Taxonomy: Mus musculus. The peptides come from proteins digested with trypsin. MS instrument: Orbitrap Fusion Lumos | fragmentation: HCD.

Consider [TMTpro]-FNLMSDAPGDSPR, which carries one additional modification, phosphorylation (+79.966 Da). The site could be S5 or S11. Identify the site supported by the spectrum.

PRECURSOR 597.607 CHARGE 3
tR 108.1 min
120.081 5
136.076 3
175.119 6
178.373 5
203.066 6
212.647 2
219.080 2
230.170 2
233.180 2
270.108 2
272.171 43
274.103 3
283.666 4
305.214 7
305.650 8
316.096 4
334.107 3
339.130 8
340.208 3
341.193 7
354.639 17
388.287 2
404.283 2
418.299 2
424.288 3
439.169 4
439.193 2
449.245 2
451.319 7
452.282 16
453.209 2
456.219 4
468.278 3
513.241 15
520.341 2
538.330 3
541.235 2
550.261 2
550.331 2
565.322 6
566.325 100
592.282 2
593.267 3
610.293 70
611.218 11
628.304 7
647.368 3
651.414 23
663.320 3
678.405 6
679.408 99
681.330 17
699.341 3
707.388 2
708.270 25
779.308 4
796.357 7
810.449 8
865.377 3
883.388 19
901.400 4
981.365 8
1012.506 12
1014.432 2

With the modification on S11 there is a fit to y6^2 at 354.639, y6 at 708.270 and b6 at 1012.506; with it on S5 there is not. The site is S11, and the peptide is written [TMTpro]-FNLMSDAPGDS[Phospho]PR.

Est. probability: 99%
Peaks accounted for: 566.325: b2; 679.408: b3; 610.293: y6-H3PO4; 272.171: y2; 708.270: y6; 651.414: a3; 883.388: y9-H3PO4; 354.639: y6^2; 681.330: y7-H3PO4; 452.282: b1; 513.241: y5-H3PO4; 1012.506: b6; 611.218: y5; 305.650: y6-H3PO4^2; 810.449: b4; 981.365: y9; 305.214: cleaved tag; 796.357: y8-H3PO4; 341.193: y3-H3PO4; 175.119: y1; 203.066: int. SD; 120.081: Imm-F; 779.308: y7; 456.219: y4-H3PO4; 439.169: y3; 316.096: int. MSD-H2O; 538.330: a2; 334.107: int. MSD; 274.103: int. SDA; 424.288: a1; 219.080: int. MS; 1014.432: y10-H3PO4; 270.108: int. PGD